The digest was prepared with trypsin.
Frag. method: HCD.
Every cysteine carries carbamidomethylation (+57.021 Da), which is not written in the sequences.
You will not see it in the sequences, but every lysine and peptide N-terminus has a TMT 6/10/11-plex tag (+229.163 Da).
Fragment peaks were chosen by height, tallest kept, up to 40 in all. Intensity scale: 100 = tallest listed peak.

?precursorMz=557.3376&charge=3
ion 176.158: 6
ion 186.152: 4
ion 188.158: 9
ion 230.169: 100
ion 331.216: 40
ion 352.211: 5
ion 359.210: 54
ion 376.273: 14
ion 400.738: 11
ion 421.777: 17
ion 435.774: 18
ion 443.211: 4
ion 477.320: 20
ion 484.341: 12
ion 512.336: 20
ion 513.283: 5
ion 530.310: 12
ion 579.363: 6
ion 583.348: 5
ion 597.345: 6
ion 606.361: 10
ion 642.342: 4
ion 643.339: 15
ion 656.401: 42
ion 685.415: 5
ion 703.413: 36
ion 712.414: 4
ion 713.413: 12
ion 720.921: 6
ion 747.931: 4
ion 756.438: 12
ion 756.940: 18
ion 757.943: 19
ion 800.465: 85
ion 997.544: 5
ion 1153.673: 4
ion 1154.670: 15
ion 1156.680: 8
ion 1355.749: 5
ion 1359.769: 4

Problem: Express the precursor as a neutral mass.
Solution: In daltons, 1668.991, from (m/z − 1.00728) × 3.

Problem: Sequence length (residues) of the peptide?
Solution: It contains 9 residues.

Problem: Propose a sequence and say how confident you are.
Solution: EPGKPPETK
Confidence: 99%

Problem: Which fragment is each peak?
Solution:
- tag ion, 230.169
- y5, 800.465
- b1, 359.210
- y8 2+, 656.401
- a1, 331.216
- y4, 703.413
- internal PGK, 512.336
- y2, 477.320
- b4 2+, 435.774
- y1, 376.273
- y5 2+, 400.738
- y3, 606.361
- y6 2+, 579.363
- b7 2+, 597.345
- b3, 513.283
- y4 2+, 352.211

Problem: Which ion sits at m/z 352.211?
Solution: The ion observed at m/z 352.211 is y4 2+. It represents the last 4 residues (PETK), charge 2+.

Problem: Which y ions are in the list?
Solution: y1, y2, y3, y4, y5, y6 and y8.

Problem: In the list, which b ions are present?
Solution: b1, b3, b4 and b7.